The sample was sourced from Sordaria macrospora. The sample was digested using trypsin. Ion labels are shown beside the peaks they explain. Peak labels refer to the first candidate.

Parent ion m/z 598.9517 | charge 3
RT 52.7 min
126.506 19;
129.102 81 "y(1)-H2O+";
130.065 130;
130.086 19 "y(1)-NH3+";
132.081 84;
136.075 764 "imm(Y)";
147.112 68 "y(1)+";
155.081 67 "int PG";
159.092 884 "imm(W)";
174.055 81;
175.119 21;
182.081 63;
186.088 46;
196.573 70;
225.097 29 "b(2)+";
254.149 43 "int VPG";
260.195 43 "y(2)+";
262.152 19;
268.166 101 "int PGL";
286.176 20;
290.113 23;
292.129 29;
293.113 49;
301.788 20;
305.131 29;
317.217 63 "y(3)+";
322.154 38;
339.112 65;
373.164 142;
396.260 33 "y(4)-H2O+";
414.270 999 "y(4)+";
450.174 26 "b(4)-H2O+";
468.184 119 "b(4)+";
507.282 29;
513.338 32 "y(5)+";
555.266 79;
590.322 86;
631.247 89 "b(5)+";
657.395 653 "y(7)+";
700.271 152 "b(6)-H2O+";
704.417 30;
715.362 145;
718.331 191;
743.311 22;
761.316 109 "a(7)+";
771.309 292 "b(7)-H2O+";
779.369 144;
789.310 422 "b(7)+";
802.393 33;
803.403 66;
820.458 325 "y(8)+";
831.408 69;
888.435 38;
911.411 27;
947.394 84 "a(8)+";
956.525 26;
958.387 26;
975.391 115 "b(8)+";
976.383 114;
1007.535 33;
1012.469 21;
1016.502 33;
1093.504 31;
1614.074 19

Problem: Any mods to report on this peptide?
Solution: No, nothing to report.

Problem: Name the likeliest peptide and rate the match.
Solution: HSQDYSAWYGSVPGLK (prob. 0.99)